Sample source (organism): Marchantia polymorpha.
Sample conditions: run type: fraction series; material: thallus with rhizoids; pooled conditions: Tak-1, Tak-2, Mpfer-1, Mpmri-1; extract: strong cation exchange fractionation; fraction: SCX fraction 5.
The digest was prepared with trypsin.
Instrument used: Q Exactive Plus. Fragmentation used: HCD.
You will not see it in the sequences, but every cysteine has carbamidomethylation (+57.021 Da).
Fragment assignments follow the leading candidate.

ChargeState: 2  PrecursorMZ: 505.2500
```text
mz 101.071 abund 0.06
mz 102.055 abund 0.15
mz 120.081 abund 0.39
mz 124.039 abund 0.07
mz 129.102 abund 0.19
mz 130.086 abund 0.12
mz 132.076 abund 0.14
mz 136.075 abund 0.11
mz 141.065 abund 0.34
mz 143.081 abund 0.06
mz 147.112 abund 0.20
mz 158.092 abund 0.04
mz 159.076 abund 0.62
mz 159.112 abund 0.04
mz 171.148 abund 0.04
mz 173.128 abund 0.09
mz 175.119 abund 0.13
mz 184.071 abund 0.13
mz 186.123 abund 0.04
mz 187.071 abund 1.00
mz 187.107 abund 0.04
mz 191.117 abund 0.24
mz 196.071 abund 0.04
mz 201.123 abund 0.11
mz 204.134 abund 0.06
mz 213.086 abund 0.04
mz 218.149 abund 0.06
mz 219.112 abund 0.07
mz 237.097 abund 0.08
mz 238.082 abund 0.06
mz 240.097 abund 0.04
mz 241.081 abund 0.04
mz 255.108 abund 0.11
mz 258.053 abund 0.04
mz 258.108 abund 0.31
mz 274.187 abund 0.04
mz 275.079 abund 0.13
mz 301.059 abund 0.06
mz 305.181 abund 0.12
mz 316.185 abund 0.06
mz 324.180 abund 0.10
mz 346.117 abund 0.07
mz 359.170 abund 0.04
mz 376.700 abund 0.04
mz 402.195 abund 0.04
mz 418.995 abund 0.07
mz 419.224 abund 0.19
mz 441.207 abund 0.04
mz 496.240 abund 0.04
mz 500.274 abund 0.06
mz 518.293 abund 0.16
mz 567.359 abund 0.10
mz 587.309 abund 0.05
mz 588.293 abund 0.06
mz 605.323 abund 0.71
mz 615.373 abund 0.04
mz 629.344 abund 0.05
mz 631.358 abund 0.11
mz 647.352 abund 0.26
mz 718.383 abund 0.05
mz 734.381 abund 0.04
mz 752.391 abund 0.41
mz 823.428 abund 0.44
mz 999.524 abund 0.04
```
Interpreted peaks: 147.112: y1, 218.149: y2, 305.181: y3, 419.224: y4, 518.293: y5, 605.323: y6, 752.391: y7, 376.700: y7^2+, 823.428: y8, 187.071: b2, 258.108: b3, 129.102: y1-18, 130.086: y1-17, 201.123: y2-17, 402.195: y4-17, 587.309: y6-18, 588.293: y6-17, 734.381: y7-18, 240.097: b3-18, 159.076: a2, 496.240: precursor-18^2+, 159.112: internal-SV-28, 187.107: internal-SV, 191.117: internal-AF-28, 219.112: internal-AF, 102.055: Imm-E, 120.081: Imm-F
Sequences that fit:
1. GEAFSVNSAK (almost certain, 99%)
Mods: none | Monoisotopic mass: 1008.4876 Da | Precursor error: -2.2 ppm | Bond coverage: 8 of 9 | Precursor neutral mass: 1008.485 Da | Order not shown by the fragments: G1-E2